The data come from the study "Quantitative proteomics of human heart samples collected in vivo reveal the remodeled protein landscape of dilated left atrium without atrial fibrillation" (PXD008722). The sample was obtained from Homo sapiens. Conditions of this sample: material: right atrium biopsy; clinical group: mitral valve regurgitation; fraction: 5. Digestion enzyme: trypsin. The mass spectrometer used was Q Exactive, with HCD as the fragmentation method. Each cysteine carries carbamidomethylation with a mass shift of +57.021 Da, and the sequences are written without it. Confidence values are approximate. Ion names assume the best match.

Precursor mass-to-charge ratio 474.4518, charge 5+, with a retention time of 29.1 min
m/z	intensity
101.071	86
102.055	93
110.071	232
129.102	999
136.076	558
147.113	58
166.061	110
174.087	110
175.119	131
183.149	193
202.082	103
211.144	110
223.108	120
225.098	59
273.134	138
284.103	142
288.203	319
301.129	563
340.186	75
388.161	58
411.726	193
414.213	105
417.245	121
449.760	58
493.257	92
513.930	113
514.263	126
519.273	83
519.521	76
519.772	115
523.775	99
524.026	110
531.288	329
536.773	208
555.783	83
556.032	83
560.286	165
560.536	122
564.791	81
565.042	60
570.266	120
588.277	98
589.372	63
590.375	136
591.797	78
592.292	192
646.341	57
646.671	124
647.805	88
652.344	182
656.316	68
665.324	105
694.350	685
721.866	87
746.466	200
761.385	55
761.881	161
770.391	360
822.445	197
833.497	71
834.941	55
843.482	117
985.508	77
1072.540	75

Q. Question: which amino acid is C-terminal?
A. R, that is, arginine.

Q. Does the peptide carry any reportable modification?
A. None to report.

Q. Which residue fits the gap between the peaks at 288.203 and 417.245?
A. Between the peaks lies a gap of 129.042, matching glutamate (E), for which the residue mass is 129.043.

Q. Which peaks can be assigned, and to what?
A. 175.119 (y1 +R), 288.203 (y2 +L), 417.245 (y3 +E), 531.288 (y4 +N), 694.350 (y5 +Y), 822.445 (y6 +K), 411.726 (y6++), 985.508 (y7 +Y), 493.257 (y7++), 1072.540 (y8 +S), 536.773 (y8++), 665.324 (y10++ +EQ), 721.866 (y11++ +L), 770.391 (y12++ +P), 513.930 (y12+++), 652.344 (y16+++), 414.213 (b3 +IYH), 588.277 (b5 +SS), 514.263 (y4-NH3), 591.797 (y9-H2O++), 592.292 (y9-NH3++), 656.316 (y10-H2O++), 761.385 (y12-H2O++), 761.881 (y12-NH3++), 570.266 (b5-H2O), 560.286 (a5), 183.149 (int. PL-CO), 211.144 (int. PL), 225.098 (int. HS), 273.134 (int. YH-CO), 301.129 (int. YH), 340.186 (int. PLE), 388.161 (int. YHS), 101.071 (imm. Q), 102.055 (imm. E), 110.071 (imm. H), 136.076 (imm. Y)

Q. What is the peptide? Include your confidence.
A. IYHSSIKPLEQSYKYNELR
Chance of being right: 99%